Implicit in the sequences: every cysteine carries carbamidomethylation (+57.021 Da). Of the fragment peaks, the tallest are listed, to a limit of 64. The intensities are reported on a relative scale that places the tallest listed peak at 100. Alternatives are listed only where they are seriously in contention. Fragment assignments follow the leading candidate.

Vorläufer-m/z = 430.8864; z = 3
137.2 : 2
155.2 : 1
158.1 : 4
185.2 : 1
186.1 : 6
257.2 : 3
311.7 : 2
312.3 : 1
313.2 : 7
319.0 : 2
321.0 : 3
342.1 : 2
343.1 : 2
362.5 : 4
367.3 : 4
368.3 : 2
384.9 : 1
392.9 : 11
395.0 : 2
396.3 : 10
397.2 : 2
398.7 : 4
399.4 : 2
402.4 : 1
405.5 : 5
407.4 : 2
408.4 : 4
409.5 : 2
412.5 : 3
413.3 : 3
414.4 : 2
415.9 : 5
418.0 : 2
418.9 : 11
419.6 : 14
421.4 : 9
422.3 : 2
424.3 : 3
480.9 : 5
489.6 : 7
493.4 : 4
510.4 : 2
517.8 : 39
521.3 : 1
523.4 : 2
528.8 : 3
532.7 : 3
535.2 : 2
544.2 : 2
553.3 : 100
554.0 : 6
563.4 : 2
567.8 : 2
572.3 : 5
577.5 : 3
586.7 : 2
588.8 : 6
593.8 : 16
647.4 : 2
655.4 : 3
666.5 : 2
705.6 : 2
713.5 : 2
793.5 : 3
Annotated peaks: 313.2 = y2 | 517.8 = y9++ | 553.3 = y10++ | 588.8 = y11++ | 392.9 = y11+++ | 186.1 = b2 | 257.2 = b3 | 158.1 = a2
Sequence: NAAGEIIHGDQR[Label:13C(6)15N(4)]
P(correct): 99%
PTMs: a heavy SILAC label on R12 | Chemical formula: C46[13C]6H85N15[15N]4O19 | Calculated monoisotopic mass: 1289.6352 Da | Precursor mass error: +1.7 ppm | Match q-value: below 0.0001 | Protein match: PTS system glucose-specific EIICBA component (ptsG, A6QDH3) | Species: Staphylococcus aureus | Measured neutral mass: 1289.637 Da

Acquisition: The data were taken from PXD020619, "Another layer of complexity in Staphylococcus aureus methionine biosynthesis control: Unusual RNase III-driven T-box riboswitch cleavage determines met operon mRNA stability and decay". Sample species: Staphylococcus aureus subsp. aureus str. Newman. Proteins were cut into peptides with trypsin. Frag. method: CID. The fragment scans are low resolution (about ±0.5 m/z).